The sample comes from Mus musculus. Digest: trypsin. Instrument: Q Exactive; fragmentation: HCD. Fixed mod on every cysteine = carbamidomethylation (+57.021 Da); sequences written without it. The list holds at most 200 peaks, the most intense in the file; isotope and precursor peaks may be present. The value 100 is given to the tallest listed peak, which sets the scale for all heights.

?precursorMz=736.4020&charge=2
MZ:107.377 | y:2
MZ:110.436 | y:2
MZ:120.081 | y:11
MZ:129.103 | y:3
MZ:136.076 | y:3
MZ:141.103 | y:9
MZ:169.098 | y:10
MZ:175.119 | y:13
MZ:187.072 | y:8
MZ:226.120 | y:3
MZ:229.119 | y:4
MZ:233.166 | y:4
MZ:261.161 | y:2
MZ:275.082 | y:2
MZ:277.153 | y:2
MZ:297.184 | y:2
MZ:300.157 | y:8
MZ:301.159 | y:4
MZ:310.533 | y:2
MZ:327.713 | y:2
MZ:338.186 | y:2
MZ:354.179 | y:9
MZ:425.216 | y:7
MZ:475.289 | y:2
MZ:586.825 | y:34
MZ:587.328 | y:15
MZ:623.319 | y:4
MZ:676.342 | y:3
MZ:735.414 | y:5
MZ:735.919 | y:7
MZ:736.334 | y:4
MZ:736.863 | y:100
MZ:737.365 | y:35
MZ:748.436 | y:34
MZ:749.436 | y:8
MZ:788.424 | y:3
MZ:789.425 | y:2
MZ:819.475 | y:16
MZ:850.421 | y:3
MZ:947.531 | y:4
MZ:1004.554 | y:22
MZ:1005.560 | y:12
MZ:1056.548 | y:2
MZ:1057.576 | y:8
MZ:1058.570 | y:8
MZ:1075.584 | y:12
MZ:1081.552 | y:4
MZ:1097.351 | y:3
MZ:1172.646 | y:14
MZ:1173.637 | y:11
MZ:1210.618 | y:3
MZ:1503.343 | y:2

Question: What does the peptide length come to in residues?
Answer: Number of residues: 14.

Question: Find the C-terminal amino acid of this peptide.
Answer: Arginine, R.

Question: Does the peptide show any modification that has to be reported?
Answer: No.

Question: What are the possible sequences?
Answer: EGLPAGQAPSLLYR (confident)

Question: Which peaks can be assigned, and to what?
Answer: 136.076 imm Y; 141.103 internal PA-28; 169.098 internal PA; 175.119 y1; 187.072 b2; 226.120 internal PAG; 277.153 internal LY; 300.157 b3; 338.186 y2; 354.179 internal PAGQ; 425.216 internal PAGQA; 586.825 y11^2; 587.328 y11^2 13C; 748.436 y6; 749.436 y6 13C; 819.475 y7; 947.531 y8; 1004.554 y9; 1005.560 y9 13C; 1057.576 y10-18; 1058.570 y10-18 13C; 1075.584 y10; 1172.646 y11

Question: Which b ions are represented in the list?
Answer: b2 and b3.

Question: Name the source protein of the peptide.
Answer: Nuclear receptor subfamily 0 group B member 1 (Nr0b1, Q61066), residues 120 to 133.

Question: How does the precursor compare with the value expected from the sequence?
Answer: Since the calculated m/z is 736.3988, the error works out to +4.3 ppm.

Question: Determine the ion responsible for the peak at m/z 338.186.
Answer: m/z 338.186 represents y2, namely the last 2 residues (YR), charge 1+.